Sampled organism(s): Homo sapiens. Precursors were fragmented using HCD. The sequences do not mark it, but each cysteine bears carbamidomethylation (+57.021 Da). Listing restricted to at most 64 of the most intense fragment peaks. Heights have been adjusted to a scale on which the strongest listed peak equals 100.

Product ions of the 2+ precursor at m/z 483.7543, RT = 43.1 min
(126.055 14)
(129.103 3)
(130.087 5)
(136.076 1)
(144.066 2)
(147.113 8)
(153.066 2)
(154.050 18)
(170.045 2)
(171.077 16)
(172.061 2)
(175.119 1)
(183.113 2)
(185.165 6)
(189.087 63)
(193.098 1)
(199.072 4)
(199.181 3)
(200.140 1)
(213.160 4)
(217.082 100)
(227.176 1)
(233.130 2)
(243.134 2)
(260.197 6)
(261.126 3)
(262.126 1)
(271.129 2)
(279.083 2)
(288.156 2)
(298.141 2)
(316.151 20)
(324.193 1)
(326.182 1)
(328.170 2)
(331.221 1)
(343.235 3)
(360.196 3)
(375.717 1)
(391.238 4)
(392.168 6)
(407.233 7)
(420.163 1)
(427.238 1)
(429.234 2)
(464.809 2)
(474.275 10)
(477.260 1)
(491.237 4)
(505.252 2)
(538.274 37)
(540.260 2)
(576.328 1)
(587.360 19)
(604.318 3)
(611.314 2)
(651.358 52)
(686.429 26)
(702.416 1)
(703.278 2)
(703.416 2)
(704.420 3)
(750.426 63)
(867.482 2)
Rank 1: SEVLMM(ox)IK, probability 50%; alternatively SEVLM(ox)MIK, probability 45%
The site of the modification is ambiguous.
From protein: Protein CutA (CUTA, O60888)
Position in protein: 117-124
Protein's organism: Homo sapiens
Peak identities for the first candidate:
- 129.103: y1-H2O
- 130.087: y1-NH3
- 147.113: y1
- 185.165: int(VL-CO)
- 189.087: a2
- 199.072: b2-H2O
- 213.160: int(VL)
- 217.082: b2
- 260.197: y2
- 261.126: y4-NH3²⁺
- 279.083: int(MM(ox))
- 288.156: a3
- 298.141: b3-H2O
- 316.151: b3
- 326.182: y5²⁺
- 343.235: y3-CH4SO
- 375.717: y6²⁺
- 392.168: int(LMM(ox))
- 407.233: y3
- 429.234: b4
- 474.275: y4-CH4SO
- 491.237: int(VLMM(ox))
- 505.252: int(LMM(ox)I)
- 538.274: y4
- 587.360: y5-CH4SO
- 651.358: y5
- 686.429: y6-CH4SO
- 750.426: y6